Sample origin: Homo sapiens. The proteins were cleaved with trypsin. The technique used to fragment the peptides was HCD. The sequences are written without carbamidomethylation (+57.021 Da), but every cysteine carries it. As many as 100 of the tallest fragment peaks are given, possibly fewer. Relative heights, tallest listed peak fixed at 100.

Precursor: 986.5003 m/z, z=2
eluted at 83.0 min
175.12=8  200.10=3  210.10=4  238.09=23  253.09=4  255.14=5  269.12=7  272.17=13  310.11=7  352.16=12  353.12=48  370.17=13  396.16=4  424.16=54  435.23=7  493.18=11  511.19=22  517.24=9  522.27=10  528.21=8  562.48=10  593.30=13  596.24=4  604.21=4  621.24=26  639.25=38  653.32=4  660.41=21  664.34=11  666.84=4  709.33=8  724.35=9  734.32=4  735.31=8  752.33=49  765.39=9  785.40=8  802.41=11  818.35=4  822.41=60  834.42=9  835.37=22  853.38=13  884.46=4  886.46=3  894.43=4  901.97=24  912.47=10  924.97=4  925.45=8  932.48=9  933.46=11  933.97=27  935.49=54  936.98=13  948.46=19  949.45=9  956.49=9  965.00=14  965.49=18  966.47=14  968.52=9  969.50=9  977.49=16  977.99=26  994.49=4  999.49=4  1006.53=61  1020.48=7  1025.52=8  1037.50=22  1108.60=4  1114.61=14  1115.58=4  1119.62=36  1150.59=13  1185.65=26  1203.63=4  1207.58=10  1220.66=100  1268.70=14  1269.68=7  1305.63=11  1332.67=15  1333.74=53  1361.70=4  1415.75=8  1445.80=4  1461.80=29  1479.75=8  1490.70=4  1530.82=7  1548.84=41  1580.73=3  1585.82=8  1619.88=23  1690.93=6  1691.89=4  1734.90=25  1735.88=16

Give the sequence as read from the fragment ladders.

The precursor has m/z 986.5003 and charge 2+, which gives a neutral mass of 1970.986 Da.

For the y series, read from the C-terminus and start from water plus a proton (19.018):
y1 175.12: +156.10 = R
y2 272.17: +97.05 = P
y3 435.23: +163.06 = Y
y4 522.27: +87.04 = S
y5 593.30: +71.03 = A
y6 664.34: +71.04 = A
y7 765.39: +101.05 = T
y8 822.41: +57.02 = G
y9 935.49: +113.08 = L/I
y10 1006.53: +71.04 = A
y11 1119.62: +113.09 = L/I
y12 1220.66: +101.04 = T
y13 1333.74: +113.08 = L/I
y14 1461.80: +128.06 = Q
y15 1548.84: +87.04 = S
y16 1619.88: +71.04 = A
y17 1734.90: +115.02 = D
Interval from the last y ion to the full peptide (MH+): 237.09 = an open gap

b series | from N-terminus | start H+ (1.007):
b? 238.09: +237.08 = an open gap
b? 353.12: +115.03 = D
b? 424.16: +71.04 = A
b? 511.19: +87.03 = S
b? 639.25: +128.06 = Q
b? 752.33: +113.08 = L/I
b? 853.38: +101.05 = T
b? 966.47: +113.09 = L/I
b? 1037.50: +71.03 = A
b? 1150.59: +113.09 = L/I

Putting the steps together: {237.08}DASQLTLALGTAASYPR. This is not a full sequence. L = Leu or Ile.

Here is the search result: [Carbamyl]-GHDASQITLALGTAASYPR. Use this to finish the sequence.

[Carbamyl]-GH weighs 237.086, for the gap of 237.08.
The peptide's calculated mass is 1970.981 Da.

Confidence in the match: 0.99
Fragment annotation: 175.12 = y(1), 272.17 = y(2), 435.23 = y(3), 522.27 = y(4), 593.30 = y(5), 664.34 = y(6), 765.39 = y(7), 822.41 = y(8), 935.49 = y(9), 1006.53 = y(10), 1119.62 = y(11), 1220.66 = y(12), 1333.74 = y(13), 1461.80 = y(14), 1548.84 = y(15), 1619.88 = y(16), 1734.90 = y(17), 238.09 = b(2), 353.12 = b(3), 424.16 = b(4), 511.19 = b(5), 639.25 = b(6), 752.33 = b(7), 853.38 = b(8), 966.47 = b(9), 1037.50 = b(10), 1150.59 = b(11), 255.14 = y(2)-NH3, 1203.63 = y(12)-NH3, 1530.82 = y(15)-H2O, 493.18 = b(5)-H2O, 621.24 = b(6)-H2O, 734.32 = b(7)-H2O, 735.31 = b(7)-NH3, 835.37 = b(8)-H2O, 948.46 = b(9)-H2O, 1020.48 = b(10)-NH3, 210.10 = a(2), 396.16 = a(4), 977.49 = p-H2O++, 977.99 = p-NH3++, 253.09 = int(HD)